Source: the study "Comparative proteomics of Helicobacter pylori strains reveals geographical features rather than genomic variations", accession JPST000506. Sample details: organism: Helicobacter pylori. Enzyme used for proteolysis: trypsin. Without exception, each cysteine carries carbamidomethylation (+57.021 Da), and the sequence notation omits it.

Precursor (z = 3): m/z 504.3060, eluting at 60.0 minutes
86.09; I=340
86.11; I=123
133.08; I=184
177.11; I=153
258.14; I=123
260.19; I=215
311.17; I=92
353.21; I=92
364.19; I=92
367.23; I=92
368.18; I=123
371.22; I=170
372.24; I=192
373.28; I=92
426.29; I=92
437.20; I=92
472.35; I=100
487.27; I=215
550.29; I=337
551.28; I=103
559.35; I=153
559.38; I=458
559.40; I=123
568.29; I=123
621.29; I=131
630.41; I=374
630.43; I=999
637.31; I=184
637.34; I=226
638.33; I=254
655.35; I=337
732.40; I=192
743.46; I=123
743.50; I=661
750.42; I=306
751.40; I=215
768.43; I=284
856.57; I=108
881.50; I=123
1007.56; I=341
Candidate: NPVGSISLLASVLLK, near certain, 99%
Mods: none; Formula: C69H123N17O20; Calculated monoisotopic mass: 1509.9130 Da; Precursor mass error: -11.1 ppm; Share of listed intensity explained: 55%; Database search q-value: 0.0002; Protein: Sensor histidine kinase FlgS (flgS, O25026); Protein positions: 184-198; Residues the ladder does not order: N1-V3, G4-S7, L14-K15
What each peak is:
y2: 260.19
y3: 373.28
y4: 472.35
y5: 559.38
y6: 630.43
y7: 743.50
b3: 311.17
b7: 655.35
b8: 768.43
b9: 881.50
b6-H2O: 550.29
b6-NH3: 551.28
b7-H2O: 637.34
b7-NH3: 638.33
b8-H2O: 750.42
b8-NH3: 751.40